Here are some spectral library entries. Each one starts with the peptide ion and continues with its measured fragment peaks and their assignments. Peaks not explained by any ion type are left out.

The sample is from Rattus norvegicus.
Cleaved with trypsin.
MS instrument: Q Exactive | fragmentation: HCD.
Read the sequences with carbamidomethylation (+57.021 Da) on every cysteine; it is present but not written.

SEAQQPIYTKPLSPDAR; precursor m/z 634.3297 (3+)
[175.1192,19] "y1+"
[183.1492,28] "PI-CO internal"
[185.0938,5] "SP internal"
[189.0870,62] "a2+"
[199.0721,6] "b2-H2O+"
[200.1029,28] "AQ internal"
[211.1439,23] "PI internal"
[217.0820,78] "b2+"
[230.1502,10] "TK internal"
[246.1559,83] "y2+"
[257.1247,11] "QQ internal"
[288.1190,17] "b3+"
[328.1625,10] "AQQ internal"
[374.2076,14] "PIY internal"
[375.2033,5] "YTK-H2O internal"
[393.2157,4] "YTK internal"
[416.1772,9] "b4+"
[458.2354,12] "y4+"
[475.2540,9] "PIYT internal"
[545.2686,10] "y5+"
[603.3484,11] "PIYTK internal"
[658.3511,8] "y6+"
[679.3770,14] "y12++"
[734.3956,7] "y13-H2O++"
[734.8939,12] "y13-NH3++"
[755.4048,100] "y7+"
[984.5485,21] "y9+"
[1147.6105,24] "y10+"
[1357.7408,16] "y12+"
Est. probability: 99%

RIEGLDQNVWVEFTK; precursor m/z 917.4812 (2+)
[147.1125,49] "y1+"
[159.0917,82] "imm. W"
[230.1506,15] "y2-H2O+"
[248.1606,66] "y2+"
[249.1234,14] "FT internal"
[286.1549,13] "VW internal"
[395.2290,67] "y3+"
[399.2358,21] "b3+"
[506.2598,23] "y4-H2O+"
[513.2729,20] "b9++"
[524.2705,57] "y4+"
[569.3408,11] "b5+"
[606.3145,13] "b10++"
[684.3665,55] "b6+"
[809.4211,25] "y6+"
[908.9601,21] "parent-NH3++"
[926.4693,21] "b8+"
[1025.5361,100] "b9+"
[1150.5947,18] "y9+"
[1211.6176,50] "b10+"
[1282.6844,25] "a11+"
[1310.6843,45] "b11+"
[1411.7269,12] "a12+"
[1439.7286,72] "b12+"
[1586.7979,28] "b13+"
Est. probability: 99%

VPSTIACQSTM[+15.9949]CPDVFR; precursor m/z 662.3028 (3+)
[169.1338,13] "a2+"
[175.1191,41] "y1+"
[197.1287,13] "b2+"
[284.1609,16] "b3+"
[322.1873,16] "y2+"
[421.2555,27] "y3+"
[498.2892,12] "b5+"
[536.2859,24] "y4+"
[569.3287,23] "b6+"
[630.2883,16] "PSTIAC internal"
[633.3356,100] "y5+"
[729.3563,32] "b7+"
[793.3660,64] "y6+"
[876.4073,23] "y7-CH4SO+"
[940.3935,18] "y7+"
Est. probability: 99%

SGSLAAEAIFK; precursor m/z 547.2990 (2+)
[143.0812,10] "AA internal"
[145.0609,40] "b2+"
[147.1130,19] "y1+"
[157.1339,9] "LA-CO internal"
[173.1286,44] "SL-CO internal"
[185.1289,14] "LA internal"
[201.0880,8] "AE internal"
[201.1237,19] "SL internal"
[204.0974,10] "a3+"
[214.0818,34] "b3-H2O+"
[232.0925,56] "b3+"
[272.1245,30] "AAE internal"
[276.1716,8] "y2-H2O+"
[294.1811,48] "y2+"
[314.1711,6] "EAI internal"
[317.1828,13] "a4+"
[327.1656,10] "b4-H2O+"
[343.1597,26] "AAEA internal"
[345.1735,5] "b4+"
[385.2086,8] "LAAE internal"
[407.2643,16] "y3+"
[478.3036,21] "y4+"
[607.3427,12] "y5+"
[678.3831,54] "y6+"
[749.4183,100] "y7+"
[862.5063,19] "y8+"
[949.5280,8] "y9+"
Est. probability: 99%